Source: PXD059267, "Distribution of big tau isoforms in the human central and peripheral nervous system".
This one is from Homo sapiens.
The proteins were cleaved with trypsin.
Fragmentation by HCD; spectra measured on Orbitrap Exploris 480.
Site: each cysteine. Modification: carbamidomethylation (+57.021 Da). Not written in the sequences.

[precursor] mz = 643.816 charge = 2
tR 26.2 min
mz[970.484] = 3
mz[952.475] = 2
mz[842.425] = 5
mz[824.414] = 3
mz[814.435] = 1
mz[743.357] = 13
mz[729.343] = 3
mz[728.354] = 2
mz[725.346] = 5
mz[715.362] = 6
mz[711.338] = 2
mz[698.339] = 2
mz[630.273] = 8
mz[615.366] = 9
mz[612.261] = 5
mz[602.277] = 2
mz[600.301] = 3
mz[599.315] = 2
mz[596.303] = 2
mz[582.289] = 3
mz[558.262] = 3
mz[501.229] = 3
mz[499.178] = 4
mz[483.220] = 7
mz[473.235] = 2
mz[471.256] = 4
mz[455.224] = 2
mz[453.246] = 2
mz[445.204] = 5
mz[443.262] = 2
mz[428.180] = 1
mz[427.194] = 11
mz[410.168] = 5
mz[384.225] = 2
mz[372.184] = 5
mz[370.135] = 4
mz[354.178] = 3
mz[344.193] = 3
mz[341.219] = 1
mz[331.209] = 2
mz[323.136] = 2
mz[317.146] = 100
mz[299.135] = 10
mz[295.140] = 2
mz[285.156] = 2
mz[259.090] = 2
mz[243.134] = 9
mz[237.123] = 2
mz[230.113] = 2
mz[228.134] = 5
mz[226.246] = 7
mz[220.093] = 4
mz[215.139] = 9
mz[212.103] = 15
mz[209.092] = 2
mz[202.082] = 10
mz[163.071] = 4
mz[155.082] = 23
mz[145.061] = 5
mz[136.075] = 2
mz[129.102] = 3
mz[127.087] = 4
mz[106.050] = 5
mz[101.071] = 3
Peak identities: 106.050 is y1+ +S, 163.071 is y2+ +G, 220.093 is y3+ +G, 317.146 is y4+ +P, 445.204 is y5+ +Q, 243.134 is b2+ +LE, 630.273 is b7+, 743.357 is b8+ +L, 842.425 is b9+ +V, 970.484 is b10+ +Q, 145.061 is y2-H2O+, 202.082 is y3-H2O+, 299.135 is y4-H2O+, 427.194 is y5-H2O+, 428.180 is y5-NH3+, 612.261 is b7-H2O+, 725.346 is b8-H2O+, 824.414 is b9-H2O+, 952.475 is b10-H2O+, 215.139 is a2+, 602.277 is a7+, 715.362 is a8+, 814.435 is a9+, 127.087 is int(PG-CO), 155.082 is int(PG), 212.103 is int(PGG), 228.134 is int(VQ), 259.090 is int(EE), 285.156 is int(GGGL), 341.219 is int(LVQ), 101.071 is Q immonium
First choice: LEESGGGLVQPGGS
How sure: 99%
PTMs: none
Share of listed intensity explained: 74%
Backbone bonds with an ion: 8 of 13
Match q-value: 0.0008
Peptide ends: one end was not made by the enzyme
Residues the ladder does not order: L1-E2, E3-G7